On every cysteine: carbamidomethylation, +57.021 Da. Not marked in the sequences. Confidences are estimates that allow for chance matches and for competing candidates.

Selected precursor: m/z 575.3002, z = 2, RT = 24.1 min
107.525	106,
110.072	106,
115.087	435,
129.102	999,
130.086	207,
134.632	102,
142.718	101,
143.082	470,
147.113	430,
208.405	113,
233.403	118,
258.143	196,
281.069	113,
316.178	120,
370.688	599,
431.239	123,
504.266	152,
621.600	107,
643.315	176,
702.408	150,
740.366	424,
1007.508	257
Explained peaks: 129.10 = y(1)-H2O+, 143.08 = b(2)+, 115.09 = a(2)+, 147.11 = y(1)+, 1007.51 = y(9)+, 130.09 = y(1)-NH3+, 258.14 = y(2)-NH3+, 504.27 = y(9)++, 702.41 = y(6)+
Candidates:
- AASSMKDLAQK, 90%
PTMs: none; Precursor mass error: -0.1 ppm; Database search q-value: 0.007; Protein: Intermembrane lipid transfer protein VPS13C (VPS13C, Q709C8); Stretches of unproven order: S3-M5, K6-Q10

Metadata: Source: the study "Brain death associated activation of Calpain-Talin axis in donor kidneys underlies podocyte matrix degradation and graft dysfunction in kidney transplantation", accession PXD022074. organism=Homo sapiens. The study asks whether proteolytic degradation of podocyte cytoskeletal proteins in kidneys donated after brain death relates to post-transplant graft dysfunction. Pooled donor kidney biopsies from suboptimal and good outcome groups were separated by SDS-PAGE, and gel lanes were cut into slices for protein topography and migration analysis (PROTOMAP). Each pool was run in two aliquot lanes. Recorded for this sample: run type: fraction series; material: kidney cortex biopsy, pooled; fraction: gel slice 03. Enzymatic digestion was performed using trypsin. Source instrument: Q Exactive HF.